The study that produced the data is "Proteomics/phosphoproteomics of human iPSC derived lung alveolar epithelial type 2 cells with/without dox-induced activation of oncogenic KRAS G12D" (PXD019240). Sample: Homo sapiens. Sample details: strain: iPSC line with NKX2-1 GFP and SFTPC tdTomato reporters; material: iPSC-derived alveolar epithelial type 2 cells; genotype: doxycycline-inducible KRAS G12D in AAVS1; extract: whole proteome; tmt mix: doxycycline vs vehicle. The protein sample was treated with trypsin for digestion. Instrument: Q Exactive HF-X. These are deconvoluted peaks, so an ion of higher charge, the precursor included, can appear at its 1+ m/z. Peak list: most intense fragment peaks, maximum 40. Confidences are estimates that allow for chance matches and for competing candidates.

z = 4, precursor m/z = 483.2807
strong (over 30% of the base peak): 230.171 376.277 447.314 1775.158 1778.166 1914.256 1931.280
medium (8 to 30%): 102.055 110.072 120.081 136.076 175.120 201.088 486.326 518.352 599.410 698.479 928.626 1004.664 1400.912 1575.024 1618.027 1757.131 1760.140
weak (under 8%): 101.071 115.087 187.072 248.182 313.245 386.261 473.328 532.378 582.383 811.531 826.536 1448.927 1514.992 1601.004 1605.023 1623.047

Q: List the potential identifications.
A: QK(tmt)IVQAEGEAEAAK(tmt)
Probability: 99%

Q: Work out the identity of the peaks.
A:
  101.071 a(1)
  102.055 Imm-E
  230.171 cleaved tag
  376.277 y(1)
  447.314 y(2)
  486.326 b(2)
  518.352 y(3)
  582.383 b(3)-NH3
  599.410 b(3)
  698.479 b(4)
  826.536 b(5)

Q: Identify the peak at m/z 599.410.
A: Assignment for m/z 599.410: b(3), i.e. the first 3 residues (QKI), charge 1+.